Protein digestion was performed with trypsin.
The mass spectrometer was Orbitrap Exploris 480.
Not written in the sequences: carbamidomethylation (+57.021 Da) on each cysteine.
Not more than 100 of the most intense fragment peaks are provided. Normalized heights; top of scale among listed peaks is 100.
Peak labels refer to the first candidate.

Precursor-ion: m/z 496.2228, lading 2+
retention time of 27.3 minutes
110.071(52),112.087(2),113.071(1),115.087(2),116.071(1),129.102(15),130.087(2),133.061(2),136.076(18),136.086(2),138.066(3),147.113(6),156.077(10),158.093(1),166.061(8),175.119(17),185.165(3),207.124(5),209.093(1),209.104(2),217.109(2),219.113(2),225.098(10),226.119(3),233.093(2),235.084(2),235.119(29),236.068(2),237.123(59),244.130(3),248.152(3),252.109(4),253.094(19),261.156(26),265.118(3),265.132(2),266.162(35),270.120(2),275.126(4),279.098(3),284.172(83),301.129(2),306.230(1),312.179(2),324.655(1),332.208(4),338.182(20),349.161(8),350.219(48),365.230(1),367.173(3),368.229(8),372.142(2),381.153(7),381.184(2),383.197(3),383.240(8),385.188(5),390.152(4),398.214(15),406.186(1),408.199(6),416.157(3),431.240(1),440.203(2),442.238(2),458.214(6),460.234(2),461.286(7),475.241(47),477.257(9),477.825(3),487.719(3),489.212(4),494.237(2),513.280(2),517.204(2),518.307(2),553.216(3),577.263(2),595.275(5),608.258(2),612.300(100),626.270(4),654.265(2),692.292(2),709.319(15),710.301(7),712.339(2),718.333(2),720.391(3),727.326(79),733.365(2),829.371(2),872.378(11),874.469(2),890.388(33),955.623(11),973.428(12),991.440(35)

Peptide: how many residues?
Its length is 7 residues.

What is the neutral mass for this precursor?
By the relation M = (m/z − 1.00728) × 2, M is 990.431 Da.

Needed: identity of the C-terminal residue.
Arginine (R)

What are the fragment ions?
175.119 y(1) +R, 338.182 y(2) +Y, 475.241 y(3) +H, 612.300 y(4) +H, 727.326 y(5) +D, 890.388 y(6) +Y, 265.118 b(2) +TY, 517.204 b(4) +DH, 654.265 b(5) +H, 158.093 y(1)-NH3, 458.214 y(3)-NH3, 595.275 y(4)-NH3, 709.319 y(5)-H2O, 710.301 y(5)-NH3, 872.378 y(6)-H2O, 237.123 a(2), 489.212 a(4), 626.270 a(5), 991.440 precursor, 225.098 internal DH-CO, 253.094 internal DH, 275.126 internal HH, 279.098 internal YD, 301.129 internal HY, 390.152 internal DHH, 416.157 internal YDH, 553.216 internal YDHH, 110.071 imm. H, 112.087 imm. R-NH3, 136.076 imm. Y

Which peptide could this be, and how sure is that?
1. TYDHHYR (confidence 0.99)

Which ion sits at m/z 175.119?
m/z 175.119 = y(1); the last residue (R), charge 1+.

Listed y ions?
y1, y2, y3, y4, y5 and y6.

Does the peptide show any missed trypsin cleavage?
It has none.

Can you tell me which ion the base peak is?
m/z 612.300: y(4), the last 4 residues (HHYR), charge 1+.